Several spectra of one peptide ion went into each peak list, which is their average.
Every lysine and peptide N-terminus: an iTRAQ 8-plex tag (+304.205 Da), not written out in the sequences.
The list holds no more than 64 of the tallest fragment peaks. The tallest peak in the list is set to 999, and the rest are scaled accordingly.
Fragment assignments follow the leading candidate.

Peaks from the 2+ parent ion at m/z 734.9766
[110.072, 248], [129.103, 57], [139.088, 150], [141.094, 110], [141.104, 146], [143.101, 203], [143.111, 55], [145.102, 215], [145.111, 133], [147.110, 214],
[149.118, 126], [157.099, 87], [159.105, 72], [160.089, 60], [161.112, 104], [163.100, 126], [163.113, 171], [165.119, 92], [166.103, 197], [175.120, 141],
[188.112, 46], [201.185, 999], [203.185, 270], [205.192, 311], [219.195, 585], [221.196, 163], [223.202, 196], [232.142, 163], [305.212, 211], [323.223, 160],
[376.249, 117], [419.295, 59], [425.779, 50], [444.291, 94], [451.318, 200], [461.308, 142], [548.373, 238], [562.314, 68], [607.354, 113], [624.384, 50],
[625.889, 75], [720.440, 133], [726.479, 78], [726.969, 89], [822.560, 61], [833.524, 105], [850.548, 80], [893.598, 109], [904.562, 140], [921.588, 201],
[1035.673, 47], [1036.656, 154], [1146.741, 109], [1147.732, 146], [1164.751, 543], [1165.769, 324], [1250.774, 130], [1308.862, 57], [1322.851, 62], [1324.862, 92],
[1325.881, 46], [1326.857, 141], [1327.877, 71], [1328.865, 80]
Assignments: 451.318 y1 +K; 548.373 y2 +P; 461.308 b1 +R; 624.384 b2 +Y; 850.548 b4 +IL; 425.779 b4^2+; 921.588 b5 +A; 607.354 b2-NH3; 720.440 b3-NH3; 833.524 b4-NH3; 904.562 b5-NH3; 822.560 a4; 893.598 a5; 726.479 precursor-NH3^2+; 305.212 tag ion; 726.969 precursor-NH3^2+ iso1
Ranking:
1) RYILAPK, 0.99
Elemental formula: C55[13C]14H117N17[15N]2O15
Intensity explained: 20%
Cleavages seen: 5 of 6
From protein: Large ribosomal subunit protein uL2 (rplB, P60422)
Position in protein: 102-108
Order not fixed by the main ion series: none

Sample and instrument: The analysed material came from Escherichia coli. Frag. method: HCD.